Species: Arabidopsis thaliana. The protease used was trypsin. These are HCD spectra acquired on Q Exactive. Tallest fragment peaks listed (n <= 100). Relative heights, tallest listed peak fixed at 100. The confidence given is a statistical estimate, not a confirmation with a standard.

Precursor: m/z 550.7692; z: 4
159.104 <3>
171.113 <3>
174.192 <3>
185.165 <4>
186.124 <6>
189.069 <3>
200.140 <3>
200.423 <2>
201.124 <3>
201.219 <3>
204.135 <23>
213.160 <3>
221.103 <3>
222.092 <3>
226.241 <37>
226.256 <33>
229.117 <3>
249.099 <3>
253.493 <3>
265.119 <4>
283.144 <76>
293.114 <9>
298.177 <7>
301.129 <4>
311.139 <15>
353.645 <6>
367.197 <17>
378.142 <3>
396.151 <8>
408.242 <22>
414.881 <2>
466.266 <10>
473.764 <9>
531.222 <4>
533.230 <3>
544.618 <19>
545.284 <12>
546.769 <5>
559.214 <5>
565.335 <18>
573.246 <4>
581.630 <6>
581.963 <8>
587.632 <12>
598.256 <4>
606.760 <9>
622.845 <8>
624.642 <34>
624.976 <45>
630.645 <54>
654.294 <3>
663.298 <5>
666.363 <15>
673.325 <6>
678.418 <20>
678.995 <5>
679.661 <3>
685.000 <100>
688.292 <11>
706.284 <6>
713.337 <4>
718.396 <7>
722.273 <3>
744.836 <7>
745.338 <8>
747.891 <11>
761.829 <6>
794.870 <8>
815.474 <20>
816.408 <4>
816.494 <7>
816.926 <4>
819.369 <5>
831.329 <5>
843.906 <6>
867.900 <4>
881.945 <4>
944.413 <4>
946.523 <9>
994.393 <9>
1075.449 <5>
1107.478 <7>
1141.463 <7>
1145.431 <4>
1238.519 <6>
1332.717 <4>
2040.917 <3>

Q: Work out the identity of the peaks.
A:
m/z 204.135: y2
m/z 367.197: y3
m/z 466.266: y4
m/z 565.335: y5
m/z 678.418: y6
m/z 815.474: y7
m/z 408.242: y7++
m/z 946.523: y8
m/z 473.764: y8++
m/z 622.845: y11++
m/z 666.363: y12++
m/z 747.891: y13++
m/z 544.618: y14+++
m/z 587.632: y15+++
m/z 630.645: y16+++
m/z 685.000: y17+++
m/z 311.139: b2
m/z 706.284: b5
m/z 353.645: b5++
m/z 1141.463: b9
m/z 761.829: b12++
m/z 867.900: b14++
m/z 186.124: y2-H2O
m/z 283.144: a2
m/z 185.165: int. LV-CO
m/z 213.160: int. LV
m/z 265.119: int. YE-CO
m/z 293.114: int. YE
m/z 301.129: int. HY
m/z 378.142: int. EEH-H2O
m/z 396.151: int. EEH
m/z 559.214: int. YEEH

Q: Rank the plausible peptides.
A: FYEEHYSANIMHLVVYGK
Probability: 99%
Not ruled out: -

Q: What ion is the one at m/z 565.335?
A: The peak at m/z 565.335 is the ion y5, which here means the last 5 residues (VVYGK), charge 1+.